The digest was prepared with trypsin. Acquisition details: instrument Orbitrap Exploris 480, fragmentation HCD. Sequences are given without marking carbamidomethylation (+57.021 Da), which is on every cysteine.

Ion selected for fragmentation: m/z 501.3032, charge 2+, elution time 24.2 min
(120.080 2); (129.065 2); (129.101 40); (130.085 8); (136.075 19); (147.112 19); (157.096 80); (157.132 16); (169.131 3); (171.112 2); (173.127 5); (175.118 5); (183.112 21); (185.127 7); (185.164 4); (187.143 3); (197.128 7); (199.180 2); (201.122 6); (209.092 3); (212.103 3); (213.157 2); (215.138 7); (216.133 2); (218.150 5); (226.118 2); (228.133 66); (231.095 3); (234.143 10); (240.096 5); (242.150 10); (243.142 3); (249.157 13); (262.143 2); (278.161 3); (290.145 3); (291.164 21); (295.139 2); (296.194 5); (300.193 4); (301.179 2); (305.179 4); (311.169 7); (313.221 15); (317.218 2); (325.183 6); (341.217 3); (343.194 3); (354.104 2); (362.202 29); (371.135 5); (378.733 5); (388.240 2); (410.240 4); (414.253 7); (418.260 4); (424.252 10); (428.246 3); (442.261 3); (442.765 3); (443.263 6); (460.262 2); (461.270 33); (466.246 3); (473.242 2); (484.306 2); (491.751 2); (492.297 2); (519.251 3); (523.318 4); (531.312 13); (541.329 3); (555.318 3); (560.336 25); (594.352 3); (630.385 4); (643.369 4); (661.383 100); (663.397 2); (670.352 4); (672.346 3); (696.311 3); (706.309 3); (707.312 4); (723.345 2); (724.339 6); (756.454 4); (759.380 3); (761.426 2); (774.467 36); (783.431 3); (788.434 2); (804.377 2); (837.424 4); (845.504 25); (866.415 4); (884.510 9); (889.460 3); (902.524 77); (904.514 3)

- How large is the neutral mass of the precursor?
  Computed: 1000.592 Da. Method: (m/z − 1.00728) × 2.

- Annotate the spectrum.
  147.112: y1 +K, 234.143: y2 +S, 291.164: y3 +G, 362.202: y4 +A, 461.270: y5 +V, 560.336: y6 +V, 661.383: y7 +T, 774.467: y8 +L, 845.504: y9 +A, 902.524: y10 +G, 157.096: b2 +VG, 228.133: b3 +A, 341.217: b4 +L, 442.261: b5 +T, 541.329: b6 +V, 130.085: y1-17, 216.133: y2-18, 443.263: y5-18, 643.369: y7-18, 756.454: y8-18, 378.733: y8-18^2+, 414.253: y9-18^2+, 884.510: y10-18, 442.765: y10-18^2+, 424.252: b5-18, 523.318: b6-18, 129.101: a2, 313.221: a4, 492.297: prec-18^2+, 129.065: int GA, 157.132: int AL-28, 171.112: int VA, 173.127: int TV-28, 183.112: int TV-18, 185.127: int AL, 187.143: int LT-28, 197.128: int LT-18, 201.122: int TV, 215.138: int LT, 242.150: int GAL, 343.194: int GALT

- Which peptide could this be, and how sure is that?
  1. VGALTVVAGSK - 0.99

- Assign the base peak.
  m/z: 661.383 | Ion: y7 | Description: the last 7 residues (TVVAGSK), charge 1+

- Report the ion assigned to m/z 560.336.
  For m/z 560.336, the assignment is y6: the last 6 residues (VVAGSK), charge 1+.

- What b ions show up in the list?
  b2, b3, b4, b5 and b6.

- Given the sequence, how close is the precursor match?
  By calculation the m/z is 501.3031, which means an error of +0.2 ppm.